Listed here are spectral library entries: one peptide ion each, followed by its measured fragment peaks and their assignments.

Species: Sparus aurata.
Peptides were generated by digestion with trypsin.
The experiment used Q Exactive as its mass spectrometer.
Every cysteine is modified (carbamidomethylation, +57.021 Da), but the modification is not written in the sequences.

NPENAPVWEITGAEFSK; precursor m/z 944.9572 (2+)
(1363.677 10000) (y12)
(175.118 5424)
(1414.609 4702)
(526.221 4449) (b5)
(474.281 4136)
(739.355 4063) (y7)
(1167.564 4040) (y10)
(341.143 3892) (b3)
(589.304 3763)
(212.101 3600) (b2)
(147.111 3538) (y1)
(455.184 3219) (b4)
(1176.554 3108)
(509.195 2994) (b5-NH3)
(1162.540 2774)
(981.482 2623) (y9)
(852.439 2558) (y8)
(408.220 2323)
(261.125 2315)
(159.090 2293) (imm(W))
(412.180 2285) (int(PENA))
(1299.583 2182)
(785.842 2170)
(195.075 2142) (b2-NH3)
(691.321 2122)
(130.085 2112) (y1-NH3)
(185.090 2108)
(169.095 2101) (int(AP))
(1388.705 2098)
(438.159 2082) (b4-NH3)
(638.309 2082) (y6)
(984.476 2067)
(935.937 2011) (prec-H2O++)
(266.148 1981)
(136.075 1955)
(197.127 1937) (int(PV))
(875.441 1909)
(196.456 1870)
(199.106 1839)
(337.185 1830)
(282.888 1808)
(323.133 1808) (b3-H2O)
(324.117 1799) (b3-NH3)
(1549.761 1759) (y14 M+1)
(144.332 1703)
(387.184 1673)
(213.158 1663)
(244.164 1661)
(1768.214 1656)
(226.117 1654)
(492.169 1584)
(282.903 1577)
(244.091 1557) (int(EN))
(1089.521 1553)
(834.426 1530) (y8-H2O)
(274.101 1524)
(1548.749 1506) (y14)
(199.070 1496)
(169.132 1493) (int(PV-CO))
(401.201 1471) (int(EITG))
(442.022 1466)
(1289.641 1464)
(200.101 1458)
(962.477 1413)
Certainty: 99%

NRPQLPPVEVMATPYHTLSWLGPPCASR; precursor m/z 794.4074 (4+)
(744.341 10000) (y7)
(609.343 5190) (b5)
(687.320 4861) (y6)
(1031.468 4277)
(1031.559 3030) (b9)
(590.268 2908) (y5)
(1057.536 2888) (b19-H2O++)
(1088.011 2742)
(344.163 2617) (y6++)
(758.028 1813)
(857.426 1790) (y8)
(895.911 1635)
(1067.047 1605) (b19++ M+1)
(516.282 1586) (b9++)
(423.222 1519) (int(PPVE))
(581.348 1505) (a5)
(650.328 1385)
(565.816 1376) (b10++)
(1130.519 1320)
(242.148 1296) (int(QL))
(326.169 1207) (int(PVE))
(353.701 1202) (b6++)
(402.227 1196) (b7++)
(1066.545 1114) (b19++)
(902.521 1070) (b8)
(945.442 1063)
(1344.663 992) (y12)
(1285.534 984)
(813.390 916)
(871.422 894) (y15++)
(957.972 867) (b17-NH3++)
(1129.563 840)
(1346.634 826)
(1128.556 818)
(496.258 811) (b4)
(916.471 768)
(1130.627 731) (b10)
(1136.541 721)
(1014.530 715) (b9-NH3)
(1043.502 706) (y9)
(1243.617 702) (y11)
(1244.629 702) (b22++)
(1072.541 698)
(1023.497 697)
(1433.751 682) (b13)
(922.448 677)
(271.150 649) (b2)
(1002.960 648)
(1150.580 617) (b20-H2O++)
(957.472 609) (y17++)
(451.761 601) (b8++)
(859.934 587)
(1481.722 578) (y13)
(755.472 572)
(229.117 570) (int(VE))
(1022.976 570) (y18++)
(294.180 568) (int(PPV))
(982.595 564)
(1131.649 545)
(1111.542 543)
(295.637 542) (y5++)
(966.493 536) (b17++)
(245.076 530)
(372.675 521) (y7++)
Certainty: 99%

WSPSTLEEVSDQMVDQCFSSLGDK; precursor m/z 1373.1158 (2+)
(1717.712 10000) (y15 M+1)
(1849.816 9087)
(1716.703 8247) (y15)
(1156.488 7148) (y10)
(204.085 5889)
(268.128 5107) (int(PST-H2O))
(1255.556 4868) (y11)
(606.306 4753) (y6)
(1386.592 4553) (y12)
(657.307 4524) (int(PSTLEE))
(319.160 4307) (y3)
(600.250 4275)
(913.403 4224) (y8)
(1041.463 4016) (y9)
(1944.817 3755) (y17)
(1816.772 3647) (y16 M+1)
(1630.691 3560)
(756.371 3479)
(211.143 3418)
(1333.657 3418)
(243.133 3293)
(2073.844 3269) (y18)
(519.274 3232) (y5)
(528.266 3208) (int(PSTLE))
(432.243 3179) (y4)
(1228.036 2974) (y22-NH3++)
(671.287 2971)
(784.364 2961)
(226.118 2900)
(1815.769 2881) (y16)
(2074.873 2820)
(529.213 2747)
(753.370 2603) (y7)
(1515.659 2498) (y13 M+1)
(1019.454 2487)
(1392.048 2415)
(286.138 2410) (int(PST))
(1768.099 2406)
(196.450 2400)
(785.820 2268)
(282.890 2252)
(274.091 2094)
(1497.626 2029) (y13-NH3)
(250.117 2026)
(1774.728 2012)
(442.021 1973)
(1946.855 1857)
(967.393 1852)
(639.297 1851)
(399.221 1833) (int(PSTL))
(1514.657 1805) (y13)
(1393.383 1763)
(868.328 1760)
(1629.693 1759) (y14)
(753.302 1664)
(381.212 1591)
(1723.719 1526)
(802.375 1497)
(1441.754 1487)
(644.336 1477)
(848.404 1459)
(1029.486 1459) (b9)
(912.422 1458)
(1024.438 1455) (y9-NH3)
Certainty: 90%

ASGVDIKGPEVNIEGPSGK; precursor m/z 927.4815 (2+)
(1183.591 10000) (y12)
(129.102 7283) (y1-H2O)
(445.239 6863) (y5)
(1157.611 6289)
(1311.686 4340) (y13)
(430.192 3986) (b5)
(1256.677 3768)
(1244.668 3706)
(1056.565 3346)
(312.154 3170)
(388.217 3041) (y4)
(543.275 2470) (b6)
(515.280 2448) (a6)
(365.179 2320)
(1127.569 2283) (y11 M+1)
(574.282 2184) (y6)
(213.086 2091)
(999.543 2046)
(713.390 2043)
(383.192 1968) (int(GPEV))
(1126.572 1905) (y11)
(428.285 1896)
(656.850 1871) (y13++ M+1)
(204.133 1863) (y2)
(287.170 1861)
(656.346 1720) (y13++)
(147.112 1709) (y1)
(801.407 1579) (y8)
(411.223 1500)
(359.154 1436) (int(SGVD))
(175.118 1426)
(294.144 1423)
(728.391 1396) (b8)
(1768.173 1337)
(272.123 1258) (int(GVD))
(600.260 1222)
(798.405 1204)
(525.266 1201) (b6-H2O)
(138.054 1150)
(213.158 1139)
(198.086 1123) (b3-H2O)
(1107.457 1092)
(900.474 1088) (y9)
(1539.805 1084) (y15)
(918.969 1081) (prec-NH3++)
(201.122 1075)
(1470.784 1066)
(412.181 1061) (b5-H2O)
(284.160 1060)
(1409.716 1052) (b14)
(785.773 1049)
(185.164 1014)
(144.329 1008)
(785.841 983)
(216.097 963) (b3)
(130.086 951) (y1-NH3)
(770.905 942)
(712.888 932) (y14++)
(687.367 916) (y7)
(945.482 915)
(196.448 901)
(442.003 895)
(1281.676 891)
(399.187 876)
Certainty: 99%